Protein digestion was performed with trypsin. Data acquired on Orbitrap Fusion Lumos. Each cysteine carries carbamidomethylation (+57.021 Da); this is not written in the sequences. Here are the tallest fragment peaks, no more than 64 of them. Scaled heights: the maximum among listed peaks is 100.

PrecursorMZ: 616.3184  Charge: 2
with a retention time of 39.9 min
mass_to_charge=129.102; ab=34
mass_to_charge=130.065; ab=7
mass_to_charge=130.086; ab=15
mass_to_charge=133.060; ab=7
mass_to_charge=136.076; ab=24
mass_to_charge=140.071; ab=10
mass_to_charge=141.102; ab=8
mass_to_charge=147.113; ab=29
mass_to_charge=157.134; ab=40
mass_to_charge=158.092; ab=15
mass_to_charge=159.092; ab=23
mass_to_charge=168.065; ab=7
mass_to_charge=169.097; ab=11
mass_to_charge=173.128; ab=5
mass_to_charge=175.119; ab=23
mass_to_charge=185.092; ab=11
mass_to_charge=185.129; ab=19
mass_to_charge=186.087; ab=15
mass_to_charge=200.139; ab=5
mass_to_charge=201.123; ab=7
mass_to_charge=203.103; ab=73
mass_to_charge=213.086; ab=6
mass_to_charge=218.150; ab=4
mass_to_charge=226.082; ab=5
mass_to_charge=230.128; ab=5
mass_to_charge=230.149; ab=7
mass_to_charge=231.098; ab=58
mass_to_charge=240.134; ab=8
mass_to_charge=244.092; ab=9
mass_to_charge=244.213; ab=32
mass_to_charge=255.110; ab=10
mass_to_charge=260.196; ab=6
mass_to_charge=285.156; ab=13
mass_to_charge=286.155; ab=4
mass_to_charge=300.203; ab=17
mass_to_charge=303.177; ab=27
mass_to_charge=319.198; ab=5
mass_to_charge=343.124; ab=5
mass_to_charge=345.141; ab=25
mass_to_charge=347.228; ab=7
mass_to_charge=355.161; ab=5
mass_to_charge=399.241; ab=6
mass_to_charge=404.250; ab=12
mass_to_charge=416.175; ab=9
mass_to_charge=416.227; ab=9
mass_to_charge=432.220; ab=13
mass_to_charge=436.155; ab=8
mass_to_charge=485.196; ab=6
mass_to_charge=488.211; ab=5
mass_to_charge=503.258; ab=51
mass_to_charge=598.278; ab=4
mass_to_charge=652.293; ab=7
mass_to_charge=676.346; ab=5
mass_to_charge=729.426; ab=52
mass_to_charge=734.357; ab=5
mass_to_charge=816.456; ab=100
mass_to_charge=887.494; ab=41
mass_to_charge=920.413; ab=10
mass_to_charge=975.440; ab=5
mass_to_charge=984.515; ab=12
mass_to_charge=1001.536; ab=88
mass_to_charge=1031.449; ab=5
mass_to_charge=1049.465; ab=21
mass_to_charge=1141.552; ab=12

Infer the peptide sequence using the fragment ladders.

The precursor sits at m/z 616.3184 with charge 2+, so the neutral mass is 1230.622 Da.

Reading from the C-terminal end, the y series starts at water plus a proton (19.018):
y1 175.119: +156.101 = R
y2 303.177: +128.058 = Q
y3 432.220: +129.043 = E
y4 503.258: +71.038 = A
y6 729.426: +226.168 = a gap consistent with L/I + L/I
y7 816.456: +87.030 = S
y8 887.494: +71.038 = A
y9 1001.536: +114.042 = N
Last y ion to whole peptide (MH+): 230.09 = perhaps E + T, or M + V (order unknown)

In the b series, reading runs from the N-terminus and begins at a proton (1.007):
b2 231.098: +230.091 = perhaps E + T, or M + V (order unknown)
b3 345.141: +114.043 = N
b4 416.175: +71.034 = A

These steps get as far as <gap 230.091>NAS<gap 226.168>AEQR, leaving the gaps open.

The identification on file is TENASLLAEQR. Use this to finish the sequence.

230.091 Da is TE, whose residues add up to 230.090.
226.168 Da is LL, whose residues add up to 226.168.
The peptide's calculated mass is 1230.620 Da.

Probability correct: 0.99
Fragment assignments: 157.134 (internal LA-CO), 158.092 (y1-NH3), 173.128 (internal SL-CO), 175.119 (y1), 185.129 (internal LA), 186.087 (internal NA), 201.123 (internal SL), 203.103 (a2), 213.086 (b2-H2O), 226.082 (internal EN-H2O), 231.098 (b2), 244.092 (internal EN), 286.155 (y2-NH3), 303.177 (y2), 345.141 (b3), 416.175 (b4), 432.220 (y3), 485.196 (b5-H2O), 503.258 (y4), 598.278 (b6-H2O), 729.426 (y6), 816.456 (y7), 887.494 (y8), 984.515 (y9-NH3), 1001.536 (y9)